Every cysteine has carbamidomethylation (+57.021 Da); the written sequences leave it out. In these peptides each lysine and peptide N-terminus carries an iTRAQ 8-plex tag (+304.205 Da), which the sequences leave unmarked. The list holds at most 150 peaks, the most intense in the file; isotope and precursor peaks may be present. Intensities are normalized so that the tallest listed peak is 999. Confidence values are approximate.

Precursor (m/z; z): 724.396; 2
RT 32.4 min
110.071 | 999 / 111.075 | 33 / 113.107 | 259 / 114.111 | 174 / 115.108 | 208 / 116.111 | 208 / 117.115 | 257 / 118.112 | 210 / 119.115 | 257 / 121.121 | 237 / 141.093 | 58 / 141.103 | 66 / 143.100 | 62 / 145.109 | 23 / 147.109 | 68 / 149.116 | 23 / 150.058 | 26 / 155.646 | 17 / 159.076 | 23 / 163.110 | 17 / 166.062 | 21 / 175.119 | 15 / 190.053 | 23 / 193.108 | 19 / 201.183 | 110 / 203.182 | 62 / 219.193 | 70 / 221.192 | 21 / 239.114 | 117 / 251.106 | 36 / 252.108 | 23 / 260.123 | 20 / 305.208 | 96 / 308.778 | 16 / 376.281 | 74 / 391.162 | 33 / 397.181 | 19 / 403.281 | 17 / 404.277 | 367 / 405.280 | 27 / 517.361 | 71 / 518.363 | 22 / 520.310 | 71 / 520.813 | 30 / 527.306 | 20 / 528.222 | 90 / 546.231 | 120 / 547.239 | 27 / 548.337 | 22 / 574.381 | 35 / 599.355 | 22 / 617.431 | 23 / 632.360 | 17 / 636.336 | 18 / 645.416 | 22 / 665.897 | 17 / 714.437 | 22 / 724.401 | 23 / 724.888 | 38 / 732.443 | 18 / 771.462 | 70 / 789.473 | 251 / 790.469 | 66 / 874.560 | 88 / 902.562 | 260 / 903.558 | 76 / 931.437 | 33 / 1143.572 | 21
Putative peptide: VIGASGIHTGTM [secure]
Mods: only the fixed ones
Calculated mass: 1446.7808 Da
Share of listed intensity explained: 85%
Bonds covered: 10 of 11
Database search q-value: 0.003
Observed mass: 1446.777 Da
Peptide ends: one end was not made by the enzyme
Ion assignments: 150.058 = y1 +M; 251.106 = y2 +T; 546.231 = y5 +HTG; 931.437 = y10; 404.277 = b1 +V; 517.361 = b2 +I; 574.381 = b3 +G; 645.416 = b4 +A; 732.443 = b5 +S; 789.473 = b6 +G; 902.562 = b7 +I; 520.310 = b8²⁺ +H; 599.355 = b10²⁺ +TG; 391.162 = y4-H2O; 528.222 = y5-H2O; 714.437 = b5-H2O; 771.462 = b6-H2O; 376.281 = a1; 874.560 = a7; 159.076 = int(AS); 239.114 = int(HT); 260.123 = int(TGT); 397.181 = int(HTGT); 110.071 = Imm-H; 305.208 = tag ion; 113.107 = reporter ion; 114.111 = reporter ion; 115.108 = reporter ion; 116.111 = reporter ion; 117.115 = reporter ion; 118.112 = reporter ion; 119.115 = reporter ion; 121.121 = reporter ion; 111.075 = Imm-H M+1; 405.280 = b1 M+1; 518.363 = b2 M+1; 520.813 = b8²⁺ M+1; 547.239 = y5 M+1; 790.469 = b6 M+1; 903.558 = b7 M+1

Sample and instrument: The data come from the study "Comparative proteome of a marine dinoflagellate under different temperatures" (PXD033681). The sample analysed here came from Prorocentrum donghaiense. Sample details: material: cells; medium: K medium in filtered seawater (30 psu); itraq mix: 19, 22, 25 and 28 °C, two biological replicates each. The protease here was trypsin. Spectra from Q Exactive, fragmentation method HCD.